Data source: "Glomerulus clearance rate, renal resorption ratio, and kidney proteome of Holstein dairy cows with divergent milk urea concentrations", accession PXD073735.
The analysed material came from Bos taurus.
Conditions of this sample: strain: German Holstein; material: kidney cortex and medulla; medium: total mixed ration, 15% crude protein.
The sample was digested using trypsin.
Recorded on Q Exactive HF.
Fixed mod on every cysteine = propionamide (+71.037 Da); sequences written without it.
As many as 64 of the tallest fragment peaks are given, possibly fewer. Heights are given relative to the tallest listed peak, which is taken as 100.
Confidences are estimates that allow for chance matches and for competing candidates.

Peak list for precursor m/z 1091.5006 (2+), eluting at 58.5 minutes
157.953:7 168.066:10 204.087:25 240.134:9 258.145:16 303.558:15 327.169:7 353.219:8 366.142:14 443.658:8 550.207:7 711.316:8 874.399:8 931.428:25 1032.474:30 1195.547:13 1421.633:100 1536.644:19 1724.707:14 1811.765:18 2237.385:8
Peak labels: 874.399: y7, 931.428: y8, 1032.474: y9, 1195.547: y10, 1421.633: y12, 711.316: y12^2+, 1536.644: y13, 1724.707: y15, 1811.765: y16, 258.145: b3, 240.134: b3-18, 353.219: b4-18
Leading candidate: GISISSTDPEYTGPEWESAR
Probability correct: 90%
Monoisotopic mass: 2180.9862 Da | Precursor error: +0.2 ppm | Share of listed intensity explained: 72% | Bonds covered: 9 of 19 | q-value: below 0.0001 | Neutral mass: 2180.987 Da | Stretches of unproven order: G1-S3, S6-T7, P9-E10, P14-R20